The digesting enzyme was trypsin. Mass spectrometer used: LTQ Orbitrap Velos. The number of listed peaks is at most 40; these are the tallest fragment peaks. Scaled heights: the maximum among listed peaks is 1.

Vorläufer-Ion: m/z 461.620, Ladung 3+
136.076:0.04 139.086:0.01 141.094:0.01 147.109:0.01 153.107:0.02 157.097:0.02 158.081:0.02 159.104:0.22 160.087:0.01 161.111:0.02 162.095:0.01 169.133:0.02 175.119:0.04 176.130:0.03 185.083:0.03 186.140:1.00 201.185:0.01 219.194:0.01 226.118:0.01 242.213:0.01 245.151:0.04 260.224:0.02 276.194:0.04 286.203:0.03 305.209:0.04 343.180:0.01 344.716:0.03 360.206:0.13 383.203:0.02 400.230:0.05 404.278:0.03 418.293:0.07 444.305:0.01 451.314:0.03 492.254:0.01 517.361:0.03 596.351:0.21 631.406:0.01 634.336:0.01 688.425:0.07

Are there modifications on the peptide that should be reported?
Reportable modification: yes; an iTRAQ 8-plex tag on the N-terminus.

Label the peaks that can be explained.
175.119 = y1, 305.209 = intact tag, 383.203 = y3-NH3, 400.230 = y3, 418.293 = b1, 517.361 = b2, 596.351 = y5, 631.406 = b3, 688.425 = b4

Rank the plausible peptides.
(+304.21)-LVNGVPVPQR, 99%

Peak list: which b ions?
b1, b2, b3 and b4.

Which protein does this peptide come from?
S-adenosylmethionine synthase (PHATRDRAFT_bd913, B7S466), residues 177 to 186.